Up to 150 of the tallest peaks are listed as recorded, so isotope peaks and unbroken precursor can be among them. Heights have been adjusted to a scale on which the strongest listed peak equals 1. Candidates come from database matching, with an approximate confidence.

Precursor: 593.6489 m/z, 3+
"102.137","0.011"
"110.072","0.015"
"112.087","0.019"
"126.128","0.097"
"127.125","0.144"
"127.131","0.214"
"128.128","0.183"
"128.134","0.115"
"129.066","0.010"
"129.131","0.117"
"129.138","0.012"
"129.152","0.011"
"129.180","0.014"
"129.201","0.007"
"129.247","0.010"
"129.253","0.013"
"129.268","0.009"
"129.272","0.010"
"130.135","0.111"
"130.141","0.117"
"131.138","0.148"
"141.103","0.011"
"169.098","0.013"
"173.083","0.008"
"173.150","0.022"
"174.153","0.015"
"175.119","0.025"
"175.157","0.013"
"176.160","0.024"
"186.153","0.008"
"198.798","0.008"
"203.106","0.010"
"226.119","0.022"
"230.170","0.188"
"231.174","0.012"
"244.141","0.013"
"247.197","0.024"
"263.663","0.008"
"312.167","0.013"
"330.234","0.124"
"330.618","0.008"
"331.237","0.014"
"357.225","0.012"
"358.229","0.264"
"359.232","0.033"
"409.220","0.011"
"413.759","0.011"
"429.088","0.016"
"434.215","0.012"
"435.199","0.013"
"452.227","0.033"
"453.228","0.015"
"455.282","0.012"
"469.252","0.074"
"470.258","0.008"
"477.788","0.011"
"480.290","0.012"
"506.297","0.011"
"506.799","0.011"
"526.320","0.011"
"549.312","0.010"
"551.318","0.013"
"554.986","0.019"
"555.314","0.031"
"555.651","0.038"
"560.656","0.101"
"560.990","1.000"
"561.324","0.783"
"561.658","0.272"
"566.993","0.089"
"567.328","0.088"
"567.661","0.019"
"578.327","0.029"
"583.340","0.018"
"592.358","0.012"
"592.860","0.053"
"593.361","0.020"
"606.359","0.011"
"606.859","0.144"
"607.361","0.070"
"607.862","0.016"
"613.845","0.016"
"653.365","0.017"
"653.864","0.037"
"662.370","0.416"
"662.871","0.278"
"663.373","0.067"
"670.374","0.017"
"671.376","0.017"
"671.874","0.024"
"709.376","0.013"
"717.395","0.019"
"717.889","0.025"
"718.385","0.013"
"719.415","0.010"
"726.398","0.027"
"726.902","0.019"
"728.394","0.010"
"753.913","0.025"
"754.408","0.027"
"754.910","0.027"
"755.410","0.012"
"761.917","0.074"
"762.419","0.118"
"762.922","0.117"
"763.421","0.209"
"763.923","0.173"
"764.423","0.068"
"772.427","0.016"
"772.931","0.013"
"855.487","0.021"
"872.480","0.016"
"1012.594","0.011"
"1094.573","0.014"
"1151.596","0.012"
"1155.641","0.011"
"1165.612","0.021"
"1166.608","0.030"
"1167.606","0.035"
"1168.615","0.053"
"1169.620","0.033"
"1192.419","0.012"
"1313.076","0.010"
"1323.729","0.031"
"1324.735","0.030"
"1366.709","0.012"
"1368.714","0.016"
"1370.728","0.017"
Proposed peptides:
* [TMT6plex]-QPAGSGQK[TMT6plex]PQS[Phospho]R - 0.99
Molecular formula: C66[13C]8H126N21[15N]2O25P
Precursor error: +0.4 ppm
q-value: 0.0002
Protein's organism: Rattus norvegicus
Order not shown by the fragments: G6-K8, P9-Q10
Interpreted peaks: imm. R-NH3 at 112.087; reporter ion at 126.128; reporter ion at 127.125; reporter ion at 127.131; reporter ion at 128.128; reporter ion at 128.134; int AG at 129.066; reporter ion at 129.131; reporter ion at 129.138; reporter ion at 130.135; reporter ion at 130.141; reporter ion at 131.138; int PA-CO at 141.103; int PA at 169.098; y1 at 175.119; int PQ at 226.119; intact tag at 230.170; intact tag isotope at 231.174; y2-H3PO4 at 244.141; a1 at 330.234; a1 isotope at 331.237; b1 at 358.229; b1 isotope at 359.232; y5-H3PO4++ at 413.759; b2 at 455.282; y4-H3PO4 at 469.252; y4-H3PO4 isotope at 470.258; y6-H3PO4++ at 477.788; y7-H3PO4++ at 506.297; y7-H3PO4++ isotope at 506.799; b3 at 526.320; parent-H3PO4+++ at 560.990; parent-H3PO4+++ isotope at 561.324; parent-H3PO4+++ 2nd isotope at 561.658; y9-H3PO4++ at 578.327; b4 at 583.340; b8++ at 606.859; b8++ isotope at 607.361; b8++ 2nd isotope at 607.862; y10-H3PO4++ at 613.845; y11-H3PO4++ at 662.370; y11-H3PO4++ isotope at 662.871; y11-H3PO4++ 2nd isotope at 663.373; b5 at 670.374; b6-H2O at 709.376; b10++ at 719.415; y9-H3PO4 at 1155.641; y11-H3PO4 at 1323.729; y11-H3PO4 isotope at 1324.735

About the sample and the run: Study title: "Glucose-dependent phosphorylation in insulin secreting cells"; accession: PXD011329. The sample was obtained from Rattus norvegicus. Sample conditions: strain: INS-1E; material: cell lysate; medium: Krebs-Ringer bicarbonate HEPES buffer; extract: TiO2 phosphopeptide-enriched; multiplexed conditions: high glucose 16.7 mM and low glucose 2.5 mM at 5, 30 and 60 min. The digestion used trypsin. MS instrument: LTQ Orbitrap Elite.